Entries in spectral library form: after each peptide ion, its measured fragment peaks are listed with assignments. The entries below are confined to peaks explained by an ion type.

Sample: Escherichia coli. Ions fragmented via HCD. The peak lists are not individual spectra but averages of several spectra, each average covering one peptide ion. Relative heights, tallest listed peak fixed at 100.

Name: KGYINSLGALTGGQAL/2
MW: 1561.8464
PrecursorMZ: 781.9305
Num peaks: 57
171.113 5 LG internal
173.128 6 SL-CO internal
186.088 32 GQ internal
186.124 8 b2
187.145 7 LT-CO internal
197.129 11 LT-H2O internal
198.087 4 TGG-H2O internal
200.103 11 QA internal
201.124 9 SL internal
203.139 35 y2
215.139 14 LT internal
216.098 16 TGG internal
228.135 7 IN internal
243.109 50 GGQ internal
257.125 13 GQA internal
313.187 15 y3-H2O
314.145 25 GGQA internal
314.173 3 y3-NH3
331.200 9 y3
344.157 42 TGGQ internal
349.187 6 b3
371.192 7 y4-NH3
428.214 6 y5-NH3
434.274 5 a4
445.242 6 y5
452.749 13 b9++
462.273 20 b4
509.289 13 b10++
546.289 16 y6
550.810 17 b11-H2O++
559.289 9 b5-NH3
559.815 35 b11++
576.313 11 b5
579.322 23 b12-H2O++
588.324 5 b12++
607.832 9 b13-H2O++
659.370 9 y7
663.348 14 b6
671.859 13 b14-H2O++
707.381 11 b15-H2O++
716.385 34 b15++
748.436 3 a7
776.431 34 b7
833.453 20 b8
876.490 5 a9
887.461 8 b9-NH3
904.490 81 b9
989.585 9 a10
999.562 6 b10-H2O
1000.552 9 b10-NH3
1017.574 100 b10
1100.608 15 b11-H2O
1118.621 52 b11
1158.621 2 b12-NH3
1175.642 15 b12
1232.665 24 b13
1360.718 15 b14
Reliability: firm, 99%

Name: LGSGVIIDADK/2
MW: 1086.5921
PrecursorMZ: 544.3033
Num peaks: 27
129.102 94 y1-H2O
130.087 42 y1-NH3
143.118 60 a2
147.113 78 y1
171.113 100 b2
184.072 14 GSG-H2O internal
202.083 9 GSG internal
244.130 40 y2-H2O
258.144 11 b3
262.140 39 y2
270.182 12 GVI internal
297.155 12 b4-H2O
301.152 34 GSGV internal
315.167 12 b4
333.177 52 y3
342.206 16 IID internal
357.214 11 SGVI internal
386.243 23 a5
396.227 11 b5-H2O
414.234 19 b5
415.186 13 IDAD internal
448.205 70 y4
561.289 68 y5
674.372 52 y6
773.443 8 y7
830.463 11 y8
974.518 18 y10
Reliability: firm, 99%

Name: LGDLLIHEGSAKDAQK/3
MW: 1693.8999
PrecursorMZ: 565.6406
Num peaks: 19
129.103 100 y1-H2O
130.087 13 y1-NH3
143.119 11 a2
147.114 21 y1
171.114 16 b2
231.126 19 y4++
286.142 23 b3
346.211 6 y3
371.232 7 a4
399.225 11 b4
526.761 11 y10-H2O++
535.769 30 y10++
592.311 12 y11++
648.852 9 y12++
705.389 8 y13++
791.422 32 y15++
804.425 10 y8
933.470 11 y9
1070.530 12 y10
Reliability: firm, 99%

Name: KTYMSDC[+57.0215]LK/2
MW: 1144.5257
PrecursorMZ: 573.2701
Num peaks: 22
84.081 82 imm K-NH3
86.097 98 imm L/I
101.108 8 a1
129.102 100 y1-H2O
130.087 12 y1-NH3
133.043 4 imm C(cam)
136.076 14 imm Y
147.113 23 y1
212.139 4 b2-H2O
213.124 3 b2-NH3
230.150 6 b2
260.197 6 y2
363.098 2 SDC[+57.0215] internal
420.229 8 y3
535.255 3 y4
622.287 11 y5
726.313 3 b6
753.328 12 y6
754.341 4 y6 isotope
916.390 27 y7
999.436 6 b8
1017.438 27 y8
Reliability: firm, 99%